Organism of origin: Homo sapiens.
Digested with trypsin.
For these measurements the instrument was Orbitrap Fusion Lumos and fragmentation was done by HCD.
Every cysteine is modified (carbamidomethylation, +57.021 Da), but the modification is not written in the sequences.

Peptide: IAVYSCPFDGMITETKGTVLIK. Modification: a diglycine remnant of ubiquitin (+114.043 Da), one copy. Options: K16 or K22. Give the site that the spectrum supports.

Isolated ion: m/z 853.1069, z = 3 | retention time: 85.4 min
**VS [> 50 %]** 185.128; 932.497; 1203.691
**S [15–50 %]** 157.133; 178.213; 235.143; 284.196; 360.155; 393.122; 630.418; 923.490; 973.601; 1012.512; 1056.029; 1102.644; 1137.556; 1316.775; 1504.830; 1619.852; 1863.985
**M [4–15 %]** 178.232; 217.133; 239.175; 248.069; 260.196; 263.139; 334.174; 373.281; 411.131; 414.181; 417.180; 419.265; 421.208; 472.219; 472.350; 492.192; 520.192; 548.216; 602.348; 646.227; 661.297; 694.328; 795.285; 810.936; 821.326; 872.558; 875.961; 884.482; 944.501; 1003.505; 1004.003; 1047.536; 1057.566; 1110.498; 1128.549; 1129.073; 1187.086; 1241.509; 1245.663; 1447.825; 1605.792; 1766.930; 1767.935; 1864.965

A fit to y2 at 260.196, y3 at 373.281 and y6 at 630.418 is obtained with K16 and not with K22. Position of the modification: K16. Written out: IAVYSCPFDGMITETK[+114.0429]GTVLIK.

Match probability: 99%
Peak assignments:
| m/z | ion |
|---|---|
| 157.133 | a2 |
| 185.128 | b2 |
| 235.143 | internal VY-CO |
| 248.069 | internal SC |
| 260.196 | y2 |
| 263.139 | internal VY |
| 284.196 | b3 |
| 334.174 | internal AVY |
| 360.155 | internal PFD |
| 373.281 | y3 |
| 393.122 | internal YSC-H2O |
| 411.131 | internal YSC |
| 417.180 | internal DGMI |
| 421.208 | internal AVYS |
| 472.350 | y4 |
| 492.192 | internal SCPF |
| 548.216 | internal PFDGM |
| 602.348 | y10^2 |
| 630.418 | y6 |
| 661.297 | internal PFDGMI |
| 694.328 | b6 |
| 872.558 | y7 |
| 923.490 | y16-H2O^2 |
| 932.497 | y16^2 |
| 973.601 | y8 |
| 1003.505 | y17-H2O^2 |
| 1004.003 | y17-NH3^2 |
| 1012.512 | y17^2 |
| 1056.029 | y18^2 |
| 1102.644 | y9 |
| 1110.498 | b10 |
| 1128.549 | y19-H2O^2 |
| 1137.556 | y19^2 |
| 1187.086 | y20^2 |
| 1203.691 | y10 |
| 1316.775 | y11 |
| 1447.825 | y12 |
| 1504.830 | y13 |
| 1619.852 | y14 |
| 1766.930 | y15 |
| 1767.935 | y15 isotope |
| 1863.985 | y16 |